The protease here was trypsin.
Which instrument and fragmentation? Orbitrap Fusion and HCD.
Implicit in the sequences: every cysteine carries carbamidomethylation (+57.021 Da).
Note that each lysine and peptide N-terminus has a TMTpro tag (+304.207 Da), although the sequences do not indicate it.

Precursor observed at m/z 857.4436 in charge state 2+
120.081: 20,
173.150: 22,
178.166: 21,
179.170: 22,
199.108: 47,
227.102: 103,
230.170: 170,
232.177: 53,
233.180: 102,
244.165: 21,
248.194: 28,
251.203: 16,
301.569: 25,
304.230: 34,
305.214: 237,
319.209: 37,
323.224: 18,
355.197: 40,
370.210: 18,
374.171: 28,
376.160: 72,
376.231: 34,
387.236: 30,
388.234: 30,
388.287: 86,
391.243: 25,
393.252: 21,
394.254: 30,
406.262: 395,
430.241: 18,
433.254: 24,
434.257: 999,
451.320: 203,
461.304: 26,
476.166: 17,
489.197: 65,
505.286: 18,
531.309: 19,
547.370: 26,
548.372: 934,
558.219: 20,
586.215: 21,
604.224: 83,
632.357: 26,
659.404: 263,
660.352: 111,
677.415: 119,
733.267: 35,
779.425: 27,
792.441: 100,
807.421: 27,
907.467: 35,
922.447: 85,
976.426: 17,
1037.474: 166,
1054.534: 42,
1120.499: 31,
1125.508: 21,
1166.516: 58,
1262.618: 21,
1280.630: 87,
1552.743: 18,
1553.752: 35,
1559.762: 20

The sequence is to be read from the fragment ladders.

With m/z 857.4436 and charge 2+, the precursor has a neutral mass of 1712.873 Da.

Starting from water plus a proton (19.018), the y series reads from the C-terminus:
y1 451.320: +432.302 = K(+304.21)
y2 548.372: +97.052 = P
y3 677.415: +129.043 = E
y4 792.441: +115.026 = D
y5 907.467: +115.026 = D
y6 1054.534: +147.067 = F
y8 1280.630: +226.096 = a gap consistent with E + P
Difference between MH+ and the last y ion: 433.25 = E with the terminal +304.21

b series read N-terminus first; origin at a proton (1.007):
b1 434.257: +433.250 = E with the terminal +304.21
b2 531.309: +97.052 = P
b3 660.352: +129.043 = E
b4 807.421: +147.069 = F
b5 922.447: +115.026 = D
b6 1037.474: +115.027 = D
b7 1166.516: +129.042 = E
The whole peptide (MH+ - H2O) lies 529.35 above the last b ion, matching a gap consistent with K(+304.21) + P

EPEFDDEPK, calculated mass 1712.875 Da, is the peptide that was matched.

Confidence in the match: 0.99
What each peak is: immonium F 120.081; internal-PE-CO 199.108; internal-PE 227.102; cleaved tag 305.214; internal-PEF 374.171; a1 406.262; b1 434.257; y1 451.320; internal-PEFD 489.197; b2 531.309; y2 548.372; internal-PEFDD 604.224; a3 632.357; y3-H2O 659.404; b3 660.352; y3 677.415; internal-PEFDDE 733.267; a4 779.425; y4 792.441; b4 807.421; y5 907.467; b5 922.447; b6 1037.474; y6 1054.534; b7 1166.516; y8-H2O 1262.618; y8 1280.630